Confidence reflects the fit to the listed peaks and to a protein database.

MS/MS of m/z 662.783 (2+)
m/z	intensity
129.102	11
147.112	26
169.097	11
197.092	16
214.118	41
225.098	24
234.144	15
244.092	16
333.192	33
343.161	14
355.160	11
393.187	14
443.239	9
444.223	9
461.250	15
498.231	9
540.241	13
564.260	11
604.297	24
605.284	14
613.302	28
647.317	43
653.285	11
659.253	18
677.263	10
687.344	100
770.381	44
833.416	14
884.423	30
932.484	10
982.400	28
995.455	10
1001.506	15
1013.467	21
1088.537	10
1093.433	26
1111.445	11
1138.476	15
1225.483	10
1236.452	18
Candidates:
  VNENT[Phospho]PEQWK	very strong
Intensity explained: 61%
Backbone bonds with an ion: 7 of 9
Observed mass: 1323.551 Da
Order taken from the database: N4-T5, P6-E7
Peak annotations:
129.102	11	y1-H2O+
147.112	26	y1+
169.097	11	?
197.092	16	b2-NH3+
214.118	41	b2+
225.098	24	?
234.144	15	?
244.092	16	int(NE)
333.192	33	y2+
343.161	14	b3+
355.160	11	int(PEQ)
393.187	14	?
443.239	9	y3-H2O+
444.223	9	y3-NH3+
461.250	15	y3+
498.231	9	?
540.241	13	b5-H3PO4+
564.260	11	y9-H3PO4++
604.297	24	?
605.284	14	?
613.302	28	?
647.317	43	?
653.285	11	?
659.253	18	?
677.263	10	?
687.344	100	y5+
770.381	44	y6-H3PO4+
833.416	14	?
884.423	30	y7-H3PO4+
932.484	10	?
982.400	28	y7+
995.455	10	?
1001.506	15	?
1013.467	21	y8-H3PO4+
1088.537	10	?
1093.433	26	y8-H2O+
1111.445	11	y8+
1138.476	15	?
1225.483	10	y9+
1236.452	18	?

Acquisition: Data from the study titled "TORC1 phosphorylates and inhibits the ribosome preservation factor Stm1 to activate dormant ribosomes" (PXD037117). The study's record names Saccharomyces cerevisiae and Homo sapiens. Experimental condition: extract: phosphopeptides (Fe(III)-IMAC enrichment). MS used: Orbitrap Fusion Lumos.